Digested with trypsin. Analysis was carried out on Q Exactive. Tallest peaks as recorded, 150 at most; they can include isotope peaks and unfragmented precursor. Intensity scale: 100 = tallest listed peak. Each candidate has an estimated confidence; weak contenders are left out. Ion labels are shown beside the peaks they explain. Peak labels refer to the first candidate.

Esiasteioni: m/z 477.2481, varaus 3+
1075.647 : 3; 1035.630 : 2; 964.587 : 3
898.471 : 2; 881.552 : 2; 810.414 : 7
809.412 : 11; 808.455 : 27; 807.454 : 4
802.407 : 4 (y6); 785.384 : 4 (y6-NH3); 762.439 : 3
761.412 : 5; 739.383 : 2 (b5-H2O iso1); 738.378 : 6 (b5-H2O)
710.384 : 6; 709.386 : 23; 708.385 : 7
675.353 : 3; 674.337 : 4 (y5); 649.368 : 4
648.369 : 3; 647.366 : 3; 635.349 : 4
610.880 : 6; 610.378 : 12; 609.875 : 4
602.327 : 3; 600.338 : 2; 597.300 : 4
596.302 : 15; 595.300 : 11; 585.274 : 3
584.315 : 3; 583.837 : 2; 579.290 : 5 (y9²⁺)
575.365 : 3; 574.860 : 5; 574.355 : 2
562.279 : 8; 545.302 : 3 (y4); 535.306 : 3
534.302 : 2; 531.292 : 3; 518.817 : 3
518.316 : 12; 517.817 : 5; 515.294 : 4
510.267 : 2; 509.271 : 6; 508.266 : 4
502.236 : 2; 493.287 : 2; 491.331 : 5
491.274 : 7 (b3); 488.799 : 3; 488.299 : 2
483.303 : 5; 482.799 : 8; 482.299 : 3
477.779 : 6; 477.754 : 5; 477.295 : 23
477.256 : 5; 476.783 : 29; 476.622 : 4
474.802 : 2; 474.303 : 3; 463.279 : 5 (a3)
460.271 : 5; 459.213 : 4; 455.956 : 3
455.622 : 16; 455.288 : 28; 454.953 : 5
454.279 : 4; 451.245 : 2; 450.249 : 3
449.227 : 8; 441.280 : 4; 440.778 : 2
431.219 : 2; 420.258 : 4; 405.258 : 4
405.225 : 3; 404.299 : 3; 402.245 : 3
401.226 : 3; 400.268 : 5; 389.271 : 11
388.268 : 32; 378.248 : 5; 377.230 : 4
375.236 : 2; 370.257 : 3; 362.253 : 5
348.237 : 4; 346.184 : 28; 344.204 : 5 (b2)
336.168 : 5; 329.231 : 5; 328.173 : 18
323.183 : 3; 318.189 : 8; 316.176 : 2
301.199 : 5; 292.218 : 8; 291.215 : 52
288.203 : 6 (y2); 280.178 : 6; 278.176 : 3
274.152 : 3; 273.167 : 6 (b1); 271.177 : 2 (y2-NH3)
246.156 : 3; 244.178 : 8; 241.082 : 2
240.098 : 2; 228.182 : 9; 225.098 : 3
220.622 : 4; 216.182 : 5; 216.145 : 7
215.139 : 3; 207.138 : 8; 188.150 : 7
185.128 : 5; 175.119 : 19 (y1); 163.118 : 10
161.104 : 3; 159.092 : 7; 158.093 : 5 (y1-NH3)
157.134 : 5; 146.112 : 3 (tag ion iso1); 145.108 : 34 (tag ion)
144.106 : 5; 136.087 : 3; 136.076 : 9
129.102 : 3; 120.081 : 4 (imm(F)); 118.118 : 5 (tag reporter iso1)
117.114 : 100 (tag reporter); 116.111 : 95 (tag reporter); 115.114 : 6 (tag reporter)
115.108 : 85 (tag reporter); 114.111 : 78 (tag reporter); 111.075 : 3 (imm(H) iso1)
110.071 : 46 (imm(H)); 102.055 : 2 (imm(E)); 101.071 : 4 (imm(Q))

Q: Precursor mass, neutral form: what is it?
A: That works out to 1428.722 Da: (m/z − 1.00728) × 3.

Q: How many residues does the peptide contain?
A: 10 residues long.

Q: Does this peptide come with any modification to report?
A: Yes, specifically an iTRAQ 4-plex tag on the N-terminus.

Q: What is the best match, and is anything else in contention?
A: [iTRAQ4plex]-QAFHQEQELR
Certainty: secure

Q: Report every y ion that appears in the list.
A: y1, y2, y4, y5, y6 and y9.

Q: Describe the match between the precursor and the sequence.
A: The calculated m/z is 477.2483, so the error is -0.5 ppm.

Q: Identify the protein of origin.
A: Coiled-coil domain-containing protein 40 (Ccdc40, Q8BI79), residues 666 to 675.